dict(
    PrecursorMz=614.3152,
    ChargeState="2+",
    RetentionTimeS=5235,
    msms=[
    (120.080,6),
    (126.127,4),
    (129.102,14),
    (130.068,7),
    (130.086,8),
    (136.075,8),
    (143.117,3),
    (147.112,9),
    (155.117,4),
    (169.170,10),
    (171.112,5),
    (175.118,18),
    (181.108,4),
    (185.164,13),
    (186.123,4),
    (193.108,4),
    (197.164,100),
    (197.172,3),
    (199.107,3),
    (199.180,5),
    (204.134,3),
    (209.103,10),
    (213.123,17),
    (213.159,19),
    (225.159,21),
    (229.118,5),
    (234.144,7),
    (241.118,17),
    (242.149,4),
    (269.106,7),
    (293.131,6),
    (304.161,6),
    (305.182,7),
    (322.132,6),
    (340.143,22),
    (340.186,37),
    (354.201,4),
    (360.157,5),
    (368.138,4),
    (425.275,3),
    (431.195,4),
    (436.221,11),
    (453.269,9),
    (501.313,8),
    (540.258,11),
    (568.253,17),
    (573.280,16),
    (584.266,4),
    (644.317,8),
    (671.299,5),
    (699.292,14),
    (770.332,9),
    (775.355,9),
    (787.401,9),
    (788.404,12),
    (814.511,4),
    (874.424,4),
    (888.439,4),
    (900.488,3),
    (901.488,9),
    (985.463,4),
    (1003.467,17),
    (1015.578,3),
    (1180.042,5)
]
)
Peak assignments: 197.164 a2 | 340.186 b3 | 340.143 internal MAH | 225.159 b2 | 1003.467 y9 | 573.280 y5 | 129.102 y1-18 | 436.221 y4 | 209.103 internal AH | 453.269 b4 | 147.112 y1 | 775.355 y7 | 644.317 y6 | 130.086 y1-17 | 269.106 internal HM | 234.144 y2 | 305.182 y3 | 360.157 internal DLM | 229.118 internal DL | 888.439 y8 | 985.463 y9-18 | 181.108 internal AH-28 | 431.195 internal DLMA | 425.275 a4
Peptide call: (+26.02)-VVDLMAHMASK [fairly confident, 85%]; something unlisted [doubtful, 15%]
Modified residues: an acetaldehyde adduct on the N-terminus
Calculated mass: 1226.6152 Da
Backbone bonds with an ion: 9 of 10
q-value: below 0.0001
Protein: Glyceraldehyde-3-phosphate dehydrogenase (GAPDH, P04406)
Protein positions: 324-334
Measured neutral mass: 1226.616 Da

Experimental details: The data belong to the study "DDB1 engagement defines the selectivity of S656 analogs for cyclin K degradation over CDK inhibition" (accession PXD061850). The specimen is from Homo sapiens. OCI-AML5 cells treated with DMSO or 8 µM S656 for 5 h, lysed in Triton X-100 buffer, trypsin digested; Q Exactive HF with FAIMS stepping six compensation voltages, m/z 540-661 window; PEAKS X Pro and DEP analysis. Recorded for this sample: strain: OCI-AML5; material: cells. Protein digestion was performed with trypsin. Recorded with HCD fragmentation (instrument: Q Exactive HF).